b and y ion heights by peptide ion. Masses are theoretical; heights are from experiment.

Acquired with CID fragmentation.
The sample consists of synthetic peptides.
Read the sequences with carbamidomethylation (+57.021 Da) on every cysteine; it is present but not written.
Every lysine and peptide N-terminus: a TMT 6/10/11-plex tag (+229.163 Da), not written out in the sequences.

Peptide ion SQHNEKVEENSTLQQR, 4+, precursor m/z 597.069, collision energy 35
175.119 | 4 "y(1)+"; 272.664 | 7 "y(4)++"; 291.664 | 22 "b(3)++"; 303.178 | 11 "y(2)+"; 317.202 | 4 "b(1)+"
323.188 | 2 "y(5)++"; 348.685 | 43 "b(4)++"; 366.704 | 2 "y(6)++"; 394.893 | 52 "b(6)+++"; 413.206 | 46 "b(5)++"
423.725 | 4 "y(7)++"; 427.915 | 96 "b(7)+++"; 431.236 | 30 "y(3)+"; 445.261 | 35 "b(2)+"; 470.930 | 100 "b(8)+++"
488.246 | 9 "y(8)++"; 513.944 | 100 "b(9)+++"; 520.956 | 6 "y(11)+++"; 544.320 | 63 "y(4)+"; 551.958 | 81 "b(10)+++"
563.970 | 19 "y(12)+++"; 580.969 | 93 "b(11)+++"; 582.320 | 61 "b(3)+"; 591.835 | 2 "b(6)++"; 614.651 | 19 "b(12)+++"
641.369 | 13 "b(7)++"; 645.368 | 33 "y(5)+"; 647.671 | 28 "y(14)+++"; 652.346 | 9 "b(13)+++"; 690.357 | 2 "y(15)+++"
695.032 | 17 "b(14)+++"; 696.363 | 6 "b(4)+"; 705.891 | 19 "b(8)++"; 732.400 | 30 "y(6)+"; 737.718 | 4 "b(15)+++"
780.931 | 22 "y(11)++"; 825.405 | 2 "b(5)+"; 827.433 | 20 "b(10)++"; 845.452 | 44 "y(12)++"; 846.443 | 46 "y(7)+"
870.949 | 6 "b(11)++"; 902.474 | 26 "y(13)++"; 921.473 | 11 "b(12)++"; 975.485 | 22 "y(8)+"; 978.015 | 6 "b(13)++"
1104.528 | 13 "y(9)+"; 1106.074 | 6 "b(15)++"; 1203.596 | 6 "y(10)+"

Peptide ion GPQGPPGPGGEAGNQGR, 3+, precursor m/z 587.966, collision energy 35
175.119 | 3 "y(1)+"; 232.140 | 3 "y(2)+"; 360.199 | 3 "y(3)+"; 366.175 | 1 "y(7)++"; 384.244 | 2 "b(2)+"
394.686 | 4 "y(8)++"; 471.723 | 42 "y(10)++"; 474.242 | 8 "y(4)+"; 500.234 | 2 "y(11)++"; 512.303 | 24 "b(3)+"
531.263 | 35 "y(5)+"; 548.760 | 7 "y(12)++"; 569.324 | 100 "b(4)+"; 597.286 | 31 "y(13)++"; 602.300 | 24 "y(6)+"
625.797 | 10 "y(14)++"; 666.377 | 5 "b(5)+"; 731.343 | 12 "y(7)+"; 738.353 | 4 "y(16)++"; 788.365 | 9 "y(8)+"
820.451 | 28 "b(7)+"; 845.386 | 2 "y(9)+"; 942.439 | 20 "y(10)+"; 974.526 | 3 "b(9)+"; 999.460 | 4 "y(11)+"
1031.547 | 2 "b(10)+"; 1096.513 | 8 "y(12)+"

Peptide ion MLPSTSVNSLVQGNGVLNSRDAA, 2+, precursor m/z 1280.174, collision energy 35
361.211 | 6 "b(1)+"; 474.295 | 39 "b(2)+"; 633.295 | 6 "y(6)+"; 658.380 | 11 "b(4)+"; 746.379 | 11 "y(7)+"
759.427 | 6 "b(5)+"; 845.448 | 17 "y(8)+"; 846.459 | 17 "b(6)+"; 902.469 | 39 "y(9)+"; 945.528 | 6 "b(7)+"
951.487 | 11 "y(19)++"; 1016.512 | 11 "y(10)+"; 1043.530 | 11 "y(21)++"; 1059.571 | 17 "b(8)+"; 1073.533 | 33 "y(11)+"
1100.072 | 11 "y(22)++"; 1142.618 | 17 "b(20)++"; 1146.603 | 17 "b(9)+"; 1200.131 | 100 "b(21)++"; 1201.592 | 44 "y(12)+"
1235.650 | 39 "b(22)++"; 1259.687 | 17 "b(10)+"; 1300.660 | 17 "y(13)+"; 1358.755 | 28 "b(11)+"; 1413.745 | 11 "y(14)+"
1486.814 | 22 "b(12)+"; 1500.776 | 17 "y(15)+"; 1614.819 | 17 "y(16)+"; 1657.878 | 6 "b(14)+"; 1713.888 | 11 "y(17)+"
1800.920 | 11 "y(18)+"; 1813.968 | 6 "b(16)+"

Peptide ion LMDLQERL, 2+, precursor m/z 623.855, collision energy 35
288.203 | 8 "y(2)+"; 329.698 | 7 "y(5)++"; 343.254 | 8 "b(1)+"; 417.246 | 1 "y(3)+"; 474.295 | 6 "b(2)+"
545.304 | 13 "y(4)+"; 558.308 | 31 "b(7)++"; 589.322 | 100 "b(3)+"; 658.388 | 83 "y(5)+"; 702.406 | 9 "b(4)+"
773.415 | 6 "y(6)+"; 830.464 | 14 "b(5)+"; 904.456 | 13 "y(7)+"; 959.507 | 18 "b(6)+"

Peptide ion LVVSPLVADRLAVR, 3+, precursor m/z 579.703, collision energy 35
175.119 | 9 "y(1)+"; 229.658 | 13 "y(4)++"; 274.187 | 2 "y(2)+"; 307.708 | 69 "y(5)++"; 343.254 | 14 "b(1)+"
345.224 | 5 "y(3)+"; 365.222 | 1 "y(6)++"; 400.741 | 1 "y(7)++"; 442.323 | 18 "b(2)+"; 450.275 | 3 "y(8)++"
458.309 | 13 "y(4)+"; 541.391 | 15 "b(3)+"; 555.343 | 9 "y(10)++"; 598.859 | 7 "y(11)++"; 614.410 | 8 "y(5)+"
628.423 | 31 "b(4)+"; 640.400 | 13 "b(10)++"; 648.393 | 23 "y(12)++"; 696.942 | 6 "b(11)++"; 697.928 | 55 "y(13)++"
725.476 | 1 "b(5)+"; 732.461 | 28 "b(12)++"; 781.995 | 100 "b(13)++"; 800.474 | 1 "y(7)+"; 838.560 | 24 "b(6)+"
937.628 | 5 "b(7)+"; 1008.665 | 1 "b(8)+"; 1123.692 | 18 "b(9)+"

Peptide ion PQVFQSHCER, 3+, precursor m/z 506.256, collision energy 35
175.119 | 13 "y(1)+"; 232.600 | 1 "y(3)++"; 301.129 | 17 "y(4)++"; 304.162 | 5 "y(2)+"; 327.223 | 2 "b(1)+"
344.645 | 19 "y(5)++"; 408.674 | 3 "y(6)++"; 455.282 | 45 "b(2)+"; 464.192 | 52 "y(3)+"; 482.209 | 14 "y(7)++"
527.288 | 9 "b(7)++"; 531.743 | 3 "y(8)++"; 554.350 | 100 "b(3)+"; 595.772 | 3 "y(9)++"; 601.251 | 39 "y(4)+"
607.303 | 9 "b(8)++"; 671.824 | 19 "b(9)++"; 688.283 | 68 "y(5)+"; 701.418 | 35 "b(4)+"; 816.342 | 23 "y(6)+"
829.477 | 13 "b(5)+"; 916.509 | 9 "b(6)+"; 963.410 | 6 "y(7)+"

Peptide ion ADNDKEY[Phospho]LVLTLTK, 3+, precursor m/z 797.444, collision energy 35
301.207 | 6 "b(1)+"; 376.276 | 48 "y(1)+"; 402.773 | 2 "y(5)++"; 416.234 | 31 "b(2)+"; 452.307 | 2 "y(6)++"
477.323 | 60 "y(2)+"; 501.785 | 10 "b(5)++"; 530.277 | 18 "b(3)+"; 566.306 | 19 "b(6)++"; 590.407 | 42 "y(3)+"
630.364 | 7 "y(8)++"; 645.304 | 68 "b(4)+"; 687.821 | 26 "b(7)++"; 691.455 | 92 "y(4)+"; 694.886 | 21 "y(9)++"
744.363 | 95 "b(8)++"; 804.539 | 43 "y(5)+"; 850.439 | 100 "b(10)++"; 873.515 | 97 "y(10)++"; 900.963 | 14 "b(11)++"
903.608 | 23 "y(6)+"; 931.028 | 11 "y(11)++"; 957.505 | 20 "b(12)++"; 988.049 | 35 "y(12)++"; 1002.562 | 4 "b(5)+"
1008.029 | 26 "b(13)++"; 1016.692 | 15 "y(7)+"; 1045.563 | 8 "y(13)++"; 1131.605 | 1 "b(6)+"; 1259.721 | 6 "y(8)+"
1374.634 | 1 "b(7)+"

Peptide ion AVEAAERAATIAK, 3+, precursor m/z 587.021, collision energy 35
280.702 | 2 "y(3)++"; 301.207 | 15 "b(1)+"; 331.226 | 2 "y(4)++"; 376.276 | 29 "y(1)+"; 400.276 | 11 "b(2)+"
447.313 | 81 "y(2)+"; 478.772 | 47 "b(7)++"; 480.314 | 70 "y(7)++"; 514.290 | 6 "b(8)++"; 529.318 | 49 "b(3)+"
544.835 | 7 "y(8)++"; 549.809 | 7 "b(9)++"; 560.397 | 29 "y(3)+"; 580.353 | 7 "y(9)++"; 600.355 | 24 "b(4)+"
615.872 | 91 "y(10)++"; 656.875 | 18 "b(11)++"; 661.445 | 27 "y(4)+"; 671.393 | 30 "b(5)+"; 680.393 | 19 "y(11)++"
692.393 | 17 "b(12)++"; 729.927 | 59 "y(12)++"; 732.482 | 20 "y(5)+"; 800.435 | 82 "b(6)+"; 803.519 | 100 "y(6)+"
956.536 | 1 "b(7)+"; 1312.742 | 3 "b(11)+"; 1383.779 | 2 "b(12)+"

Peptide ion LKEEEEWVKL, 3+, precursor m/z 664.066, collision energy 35
343.254 | 8 "b(1)+"; 350.760 | 8 "b(2)++"; 415.281 | 39 "b(3)++"; 479.802 | 40 "b(4)++"; 489.360 | 66 "y(2)+"
516.800 | 3 "y(6)++"; 544.324 | 82 "b(5)++"; 581.321 | 3 "y(7)++"; 588.428 | 52 "y(3)+"; 608.845 | 100 "b(6)++"
645.843 | 18 "y(8)++"; 700.512 | 3 "b(2)+"; 701.885 | 98 "b(7)++"; 751.419 | 69 "b(8)++"; 774.508 | 47 "y(4)+"
824.472 | 31 "y(9)++"; 829.555 | 3 "b(3)+"; 903.550 | 26 "y(5)+"; 958.597 | 3 "b(4)+"; 1032.593 | 18 "y(6)+"
1087.640 | 5 "b(5)+"; 1161.635 | 10 "y(7)+"; 1216.682 | 8 "b(6)+"; 1290.678 | 5 "y(8)+"; 1402.762 | 5 "b(7)+"
1501.830 | 6 "b(8)+"